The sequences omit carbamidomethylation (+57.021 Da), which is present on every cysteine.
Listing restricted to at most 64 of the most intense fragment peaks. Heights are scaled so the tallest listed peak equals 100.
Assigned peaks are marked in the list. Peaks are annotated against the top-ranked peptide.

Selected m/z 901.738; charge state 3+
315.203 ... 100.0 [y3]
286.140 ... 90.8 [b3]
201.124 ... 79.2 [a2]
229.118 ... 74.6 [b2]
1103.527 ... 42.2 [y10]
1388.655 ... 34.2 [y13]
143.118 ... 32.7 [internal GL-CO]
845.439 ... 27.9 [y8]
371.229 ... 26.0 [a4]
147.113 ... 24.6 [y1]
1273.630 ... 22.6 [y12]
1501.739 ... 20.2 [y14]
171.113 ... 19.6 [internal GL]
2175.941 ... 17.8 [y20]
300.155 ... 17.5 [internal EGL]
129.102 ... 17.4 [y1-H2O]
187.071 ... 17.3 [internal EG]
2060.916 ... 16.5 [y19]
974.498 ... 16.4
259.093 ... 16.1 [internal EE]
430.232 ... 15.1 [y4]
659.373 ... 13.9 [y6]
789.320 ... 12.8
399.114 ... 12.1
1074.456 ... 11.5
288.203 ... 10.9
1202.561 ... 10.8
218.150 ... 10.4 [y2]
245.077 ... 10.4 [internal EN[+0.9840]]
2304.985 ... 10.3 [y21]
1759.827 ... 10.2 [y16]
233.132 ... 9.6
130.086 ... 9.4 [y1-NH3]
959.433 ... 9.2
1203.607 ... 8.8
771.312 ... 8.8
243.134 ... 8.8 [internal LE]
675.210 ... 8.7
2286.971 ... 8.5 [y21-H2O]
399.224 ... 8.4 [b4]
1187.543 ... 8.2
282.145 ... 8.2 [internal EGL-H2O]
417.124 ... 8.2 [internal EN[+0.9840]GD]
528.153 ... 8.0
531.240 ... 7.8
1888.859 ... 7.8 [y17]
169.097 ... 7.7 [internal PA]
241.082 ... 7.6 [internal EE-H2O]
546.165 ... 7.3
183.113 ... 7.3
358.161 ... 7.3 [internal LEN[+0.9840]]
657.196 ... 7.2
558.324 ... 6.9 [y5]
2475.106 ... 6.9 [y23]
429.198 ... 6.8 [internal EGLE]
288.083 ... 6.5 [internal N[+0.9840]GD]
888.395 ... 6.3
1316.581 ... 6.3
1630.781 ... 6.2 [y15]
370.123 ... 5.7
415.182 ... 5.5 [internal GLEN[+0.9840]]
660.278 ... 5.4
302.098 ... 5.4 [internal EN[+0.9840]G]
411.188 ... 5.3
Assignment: VEGLEN[+0.9840]GDEEELDAVEEGETKDPAK
Est. probability: 0.95
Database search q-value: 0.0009; Organism: Spodoptera frugiperda; Neutral mass: 2702.192 Da; Stretches of unproven order: V1-E2, G7-D8, A14-V15, G18-E19

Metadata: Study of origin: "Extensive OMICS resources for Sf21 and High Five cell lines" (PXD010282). The study covers Spodoptera frugiperda and Trichoplusia ni. Recorded for this sample: strain: Sf21; material: cells; extract: tryptic peptides, high pH reversed-phase prefractionated; method: MaxQuant Andromeda peak list, HCD FTMS. Protease used: trypsin. Charge deconvolution was applied to those fragments whose charge was readable.